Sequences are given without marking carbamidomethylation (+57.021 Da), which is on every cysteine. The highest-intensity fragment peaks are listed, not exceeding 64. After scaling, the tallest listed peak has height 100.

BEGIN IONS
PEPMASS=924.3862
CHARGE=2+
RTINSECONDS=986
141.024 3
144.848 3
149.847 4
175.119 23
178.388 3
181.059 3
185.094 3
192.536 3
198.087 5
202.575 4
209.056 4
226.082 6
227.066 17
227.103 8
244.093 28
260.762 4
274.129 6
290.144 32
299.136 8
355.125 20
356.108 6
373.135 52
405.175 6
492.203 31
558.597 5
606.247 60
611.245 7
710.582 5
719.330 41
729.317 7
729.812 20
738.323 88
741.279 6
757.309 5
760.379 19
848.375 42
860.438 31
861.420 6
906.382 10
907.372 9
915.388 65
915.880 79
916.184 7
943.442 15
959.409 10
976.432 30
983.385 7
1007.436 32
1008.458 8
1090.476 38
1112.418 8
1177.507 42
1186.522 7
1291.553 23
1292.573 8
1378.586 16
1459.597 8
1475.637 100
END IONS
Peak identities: 175.119 y1, 290.144 y2, 405.175 y3, 492.203 y4, 606.247 y5, 719.330 y6, 848.375 y7, 976.432 y8, 1090.476 y9, 1177.507 y10, 1291.553 y11, 1378.586 y12, 1475.637 y13, 738.323 y13++, 244.093 b2, 373.135 b3, 959.409 y8-NH3, 729.317 y13-H2O++, 729.812 y13-NH3++, 226.082 b2-H2O, 227.066 b2-NH3, 355.125 b3-H2O, 356.108 b3-NH3, 1112.418 b10-NH3, 915.388 parent-H2O++, 915.880 parent-NH3++, 185.094 internal-PS, 227.103 internal-EP, 299.136 internal-PSN
Likeliest peptide: QDEPSNSNQEINSDDR - very high
Modifications: none | Calculated mass: 1846.7565 Da | Mass error: +0.7 ppm | Bonds covered: 14 of 15 | Source protein: Zinc finger protein 106 (ZNF106, Q9H2Y7) | Location: 84-99 | Organism: Homo sapiens | Observed mass: 1846.758 Da

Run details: The sample under study is from Homo sapiens. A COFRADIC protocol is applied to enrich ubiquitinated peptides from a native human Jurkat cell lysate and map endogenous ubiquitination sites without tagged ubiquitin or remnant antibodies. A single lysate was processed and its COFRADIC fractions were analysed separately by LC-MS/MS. Protein amino groups acetylated, ubiquitin removed by USP2 catalytic core, freed lysine amines chemically tagged; ubiquitinated peptides isolated by COFRADIC fractionation; LC-MS/MS on Q Exactive. Experimental condition: run type: fraction series; strain: Jurkat; material: cell lysate; extract: ubiquitinated peptides (COFRADIC enrichment); method: Q Exactive. Digest: trypsin. Dissociation method: HCD.